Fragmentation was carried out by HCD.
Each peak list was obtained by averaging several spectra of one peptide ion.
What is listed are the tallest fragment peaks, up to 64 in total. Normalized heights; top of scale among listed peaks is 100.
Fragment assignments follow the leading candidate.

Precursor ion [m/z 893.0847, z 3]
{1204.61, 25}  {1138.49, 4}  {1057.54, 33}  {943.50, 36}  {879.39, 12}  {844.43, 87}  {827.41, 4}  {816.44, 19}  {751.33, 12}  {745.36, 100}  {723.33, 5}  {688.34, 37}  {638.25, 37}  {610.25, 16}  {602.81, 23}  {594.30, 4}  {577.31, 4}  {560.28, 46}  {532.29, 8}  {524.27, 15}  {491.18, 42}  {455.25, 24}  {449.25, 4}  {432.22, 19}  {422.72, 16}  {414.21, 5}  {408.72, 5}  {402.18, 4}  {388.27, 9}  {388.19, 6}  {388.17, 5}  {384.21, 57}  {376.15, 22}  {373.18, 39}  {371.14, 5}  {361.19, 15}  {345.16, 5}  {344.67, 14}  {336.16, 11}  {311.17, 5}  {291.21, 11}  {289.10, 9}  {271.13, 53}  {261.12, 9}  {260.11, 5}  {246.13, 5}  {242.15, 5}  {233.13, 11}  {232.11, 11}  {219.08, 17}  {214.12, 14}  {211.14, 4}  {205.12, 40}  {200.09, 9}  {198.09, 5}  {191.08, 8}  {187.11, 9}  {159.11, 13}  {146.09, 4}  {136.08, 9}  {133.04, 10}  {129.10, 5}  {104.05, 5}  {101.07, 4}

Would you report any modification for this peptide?
Yes. Modification list: an iTRAQ 4-plex tag on the N-terminus and carbamidomethylation on C18.

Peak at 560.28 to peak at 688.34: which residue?
Peak-to-peak difference 128.06; matches glutamine (Q), residue mass 128.06.

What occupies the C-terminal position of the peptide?
The residue is valine (V).

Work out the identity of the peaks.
{"y2 +SV": 205.12, "y3 +M": 336.16, "b2 +[+144.1021]-DT": 361.19, "b3 +A": 432.22, "b4 +Q": 560.28, "b5 +Q": 688.34, "b6 +G": 745.36, "b7 +V": 844.43, "b8 +V": 943.50, "b9 +N": 1057.54, "b10 +F": 1204.61, "y2-H2O": 187.11, "b3-H2O": 414.21, "b7-NH3": 827.41, "a4": 532.29, "a7": 816.44, "int. MS-CO": 191.08, "int. VN": 214.12, "int. MS": 219.08, "int. C[+57.0215]V-CO": 232.11, "int. PY-CO": 233.13, "int. IQ": 242.15, "int. C[+57.0215]V": 260.11, "int. PY": 261.12, "int. QC[+57.0215]": 289.10, "int. PYD": 376.15, "int. QC[+57.0215]V": 388.17, "int. IQC[+57.0215]": 402.18, "int. PYDD": 491.18, "int. PYDDF": 638.25, "int. PYDDFI": 751.33, "Imm-Q": 101.07, "Imm-M": 104.05, "Imm-C(cam)": 133.04, "Imm-Y": 136.08}

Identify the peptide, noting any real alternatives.
[+144.1021]-DTAQQGVVNFPYDDFIQC[+57.0215]VMSV (almost certain)

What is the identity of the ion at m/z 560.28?
The peak at m/z 560.28 comes from b4, that is, the first 4 residues (DTAQ), charge 1+.